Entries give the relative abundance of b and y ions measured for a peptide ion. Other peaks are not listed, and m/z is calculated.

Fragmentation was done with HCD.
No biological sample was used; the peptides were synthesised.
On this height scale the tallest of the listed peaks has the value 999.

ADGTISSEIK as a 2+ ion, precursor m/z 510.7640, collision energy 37
147.11 | 300 = y1
187.07 | 549 = b2
244.09 | 140 = b3
260.20 | 529 = y2
345.14 | 70 = b4
389.24 | 60 = y3
476.27 | 250 = y4
563.30 | 999 = y5
676.39 | 519 = y6
777.44 | 90 = y7
834.46 | 310 = y8
949.48 | 90 = y9

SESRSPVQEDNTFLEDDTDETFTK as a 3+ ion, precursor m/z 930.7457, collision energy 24
147.11 | 55 = y1
217.08 | 55 = b2
248.16 | 166 = y2
395.23 | 111 = y3
460.22 | 55 = b4
496.28 | 111 = y4
547.25 | 111 = b5
558.25 | 55 = b10²⁺
615.27 | 111 = b11²⁺
625.32 | 111 = y5
657.29 | 444 = y11²⁺
665.80 | 777 = b12²⁺
730.83 | 444 = y12²⁺
739.33 | 333 = b13²⁺
740.35 | 222 = y6
743.37 | 389 = b7
795.87 | 222 = b14²⁺
841.39 | 166 = y7
860.39 | 111 = b15²⁺
871.43 | 278 = b8
956.42 | 278 = y8
1000.47 | 166 = b9
1071.45 | 721 = y9
1115.50 | 166 = b10
1200.49 | 999 = y10
1229.54 | 111 = b11
1313.57 | 833 = y11
1330.59 | 166 = b12
1460.64 | 333 = y12
1477.66 | 166 = b13

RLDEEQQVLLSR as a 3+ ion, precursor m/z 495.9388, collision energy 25
175.12 | 30 = y1
244.66 | 60 = y4²⁺
262.15 | 150 = y2
270.19 | 40 = b2
294.20 | 30 = y5²⁺
322.16 | 70 = b5²⁺
358.23 | 10 = y6²⁺
375.24 | 400 = y3
385.22 | 90 = b3
386.19 | 200 = b6²⁺
450.21 | 210 = b7²⁺
488.32 | 999 = y4
499.75 | 100 = b8²⁺
514.26 | 240 = b4
556.29 | 20 = b9²⁺
587.39 | 549 = y5
643.30 | 440 = b5
715.45 | 270 = y6
771.36 | 290 = b6
843.50 | 10 = y7
899.42 | 390 = b7
998.49 | 110 = b8
1111.57 | 20 = b9

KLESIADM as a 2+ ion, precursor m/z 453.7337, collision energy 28
150.06 | 999 = y1
242.19 | 40 = b2
265.09 | 759 = y2
321.69 | 30 = b6²⁺
336.12 | 90 = y3
371.23 | 150 = b3
379.21 | 10 = b7²⁺
449.21 | 10 = y4
458.26 | 90 = b4
536.24 | 10 = y5
571.34 | 410 = b5
642.38 | 460 = b6
757.41 | 909 = b7

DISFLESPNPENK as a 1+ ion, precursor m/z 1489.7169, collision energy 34
229.12 | 80 = b2
261.16 | 230 = y2
316.15 | 90 = b3
390.20 | 80 = y3
463.22 | 110 = b4
487.25 | 999 = y4
576.30 | 120 = b5
601.29 | 100 = y5
698.35 | 899 = y6
705.35 | 60 = b6
785.38 | 470 = y7
792.38 | 80 = b7
889.43 | 30 = b8
914.42 | 110 = y8
1003.47 | 30 = b9
1027.51 | 70 = y9
1174.57 | 50 = y10
1261.61 | 60 = y11
1374.69 | 30 = y12

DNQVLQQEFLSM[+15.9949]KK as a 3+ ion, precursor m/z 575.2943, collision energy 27
147.11 | 40 = y1
230.08 | 190 = b2
275.21 | 10 = y2
358.14 | 180 = b3
385.22 | 30 = y6²⁺
422.24 | 20 = y3
449.74 | 20 = y7²⁺
457.20 | 70 = b4
509.28 | 80 = y4
513.77 | 70 = y8²⁺
570.29 | 60 = b5
577.80 | 250 = y9²⁺
622.36 | 60 = y5
634.34 | 999 = y10²⁺
683.87 | 539 = y11²⁺
747.90 | 300 = y12²⁺
769.43 | 80 = y6
898.47 | 60 = y7
1026.53 | 70 = y8
1154.59 | 20 = y9
1267.67 | 20 = y10

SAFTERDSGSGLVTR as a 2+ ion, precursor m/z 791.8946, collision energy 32
159.08 | 190 = b2
175.12 | 919 = y1
276.17 | 220 = y2
306.14 | 210 = b3
375.24 | 140 = y3
407.19 | 130 = b4
488.32 | 60 = y4
524.28 | 699 = y10²⁺
536.24 | 20 = b5
545.34 | 150 = y5
548.24 | 60 = b11²⁺
588.80 | 70 = y11²⁺
604.78 | 50 = b12²⁺
632.37 | 70 = y6
639.33 | 70 = y12²⁺
689.39 | 220 = y7
692.34 | 160 = b6
704.84 | 130 = b14²⁺
712.86 | 120 = y13²⁺
776.43 | 999 = y8
807.36 | 569 = b7
891.45 | 539 = y9
894.40 | 60 = b8
951.42 | 50 = b9
1038.45 | 50 = b10
1095.47 | 390 = b11
1208.55 | 450 = b12
1307.62 | 230 = b13
1408.67 | 210 = b14

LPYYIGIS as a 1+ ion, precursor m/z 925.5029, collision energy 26
211.14 | 100 = b2
374.21 | 190 = b3
537.27 | 929 = b4
552.30 | 90 = y5
650.35 | 639 = b5
707.38 | 999 = b6
812.42 | 130 = y7
820.46 | 539 = b7

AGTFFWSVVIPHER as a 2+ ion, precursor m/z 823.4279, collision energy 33
175.12 | 150 = y1
230.11 | 120 = b3
304.16 | 50 = y2
377.18 | 70 = b4
441.22 | 30 = y3
524.25 | 60 = b5
538.27 | 999 = y4
561.81 | 20 = y9²⁺
635.34 | 10 = y10²⁺
651.36 | 330 = y5
710.33 | 100 = b6
750.43 | 450 = y6
797.36 | 30 = b7
849.49 | 300 = y7
896.43 | 30 = b8
936.53 | 879 = y8
995.50 | 20 = b9
1122.61 | 729 = y9
1269.67 | 270 = y10
1416.74 | 30 = y11

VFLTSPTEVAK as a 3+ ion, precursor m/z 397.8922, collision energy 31
147.11 | 999 = y1
218.15 | 793 = y2
247.14 | 824 = b2
317.22 | 525 = y3
322.68 | 185 = y6²⁺
360.23 | 216 = b3
446.26 | 443 = y4
547.31 | 741 = y5
548.31 | 185 = b5
644.36 | 165 = y6
645.36 | 72 = b6
731.39 | 82 = y7
832.44 | 155 = y8

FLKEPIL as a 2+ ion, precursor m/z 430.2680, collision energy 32
132.10 | 869 = y1
245.19 | 130 = y2
259.65 | 40 = b4²⁺
261.16 | 200 = b2
308.18 | 400 = b5²⁺
342.24 | 490 = y3
389.25 | 190 = b3
471.28 | 60 = y4
518.30 | 999 = b4
599.38 | 330 = y5
615.35 | 729 = b5
712.46 | 80 = y6
728.43 | 170 = b6

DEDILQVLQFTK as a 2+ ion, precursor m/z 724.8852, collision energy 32
147.11 | 90 = y1
245.08 | 320 = b2
248.16 | 90 = y2
360.10 | 999 = b3
395.23 | 170 = y3
473.19 | 200 = b4
523.29 | 150 = y4
586.27 | 50 = b5
636.37 | 230 = y5
714.33 | 20 = b6
735.44 | 200 = y6
813.40 | 30 = b7
863.50 | 240 = y7
976.58 | 360 = y8
1089.67 | 40 = y9
1204.69 | 60 = y10

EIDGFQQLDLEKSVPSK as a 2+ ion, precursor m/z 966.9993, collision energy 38
147.11 | 230 = y1
234.14 | 460 = y2
243.13 | 90 = b2
331.20 | 999 = y3
358.16 | 90 = b3
415.18 | 50 = b4
430.27 | 80 = y4
517.30 | 60 = y5
562.25 | 30 = b5
645.39 | 80 = y6
686.38 | 40 = y12²⁺
690.31 | 30 = b6
774.44 | 30 = y7
818.37 | 20 = b7
887.52 | 40 = y8
1002.55 | 40 = y9
1046.48 | 20 = b9
1115.63 | 20 = y10

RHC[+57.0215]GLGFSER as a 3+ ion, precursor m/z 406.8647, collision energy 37
147.59 | 240 = b2²⁺
175.12 | 669 = y1
227.60 | 559 = b3²⁺
256.11 | 370 = b4²⁺
269.63 | 20 = y4²⁺
294.17 | 529 = b2
304.16 | 110 = y2
312.66 | 20 = b5²⁺
341.17 | 20 = b6²⁺
391.19 | 649 = y3
454.20 | 110 = b3
511.22 | 759 = b4
538.26 | 260 = y4
595.28 | 999 = y5
624.30 | 40 = b5
681.32 | 120 = b6
708.37 | 100 = y6
765.39 | 80 = y7
925.42 | 20 = y8